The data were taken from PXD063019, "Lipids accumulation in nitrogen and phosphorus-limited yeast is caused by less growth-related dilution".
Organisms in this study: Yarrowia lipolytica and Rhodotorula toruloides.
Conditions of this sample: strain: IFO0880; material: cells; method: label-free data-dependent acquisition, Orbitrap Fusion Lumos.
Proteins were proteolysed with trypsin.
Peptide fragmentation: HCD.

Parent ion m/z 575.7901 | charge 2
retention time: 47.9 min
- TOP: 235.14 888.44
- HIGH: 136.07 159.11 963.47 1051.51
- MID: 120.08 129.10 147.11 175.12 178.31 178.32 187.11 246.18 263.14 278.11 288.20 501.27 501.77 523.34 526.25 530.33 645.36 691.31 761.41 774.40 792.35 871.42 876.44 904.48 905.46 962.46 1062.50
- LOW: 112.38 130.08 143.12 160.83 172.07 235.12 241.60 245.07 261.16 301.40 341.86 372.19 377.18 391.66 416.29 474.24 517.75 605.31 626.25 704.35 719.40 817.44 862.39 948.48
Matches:
  VYNEDNGIVK	0.99
Formula: C50H79N13O18
Calculated mass: 1149.5666 Da
Precursor error: -0.8 ppm
Explained intensity: 56%
Bond coverage: 8 of 9
Cleavage: one end was not made by the enzyme
Fragment ions: 129.10 y1-18, 130.08 y1-17, 136.07 immonium Y, 147.11 y1, 172.07 internal-NG, 235.14 a2, 245.07 internal-ED, 246.18 y2, 263.14 b2, 278.11 internal-YN, 377.18 b3, 416.29 y4, 517.75 y9-17^2, 526.25 y9^2, 530.33 y5, 645.36 y6, 774.40 y7, 871.42 y8-17, 888.44 y8, 1051.51 y9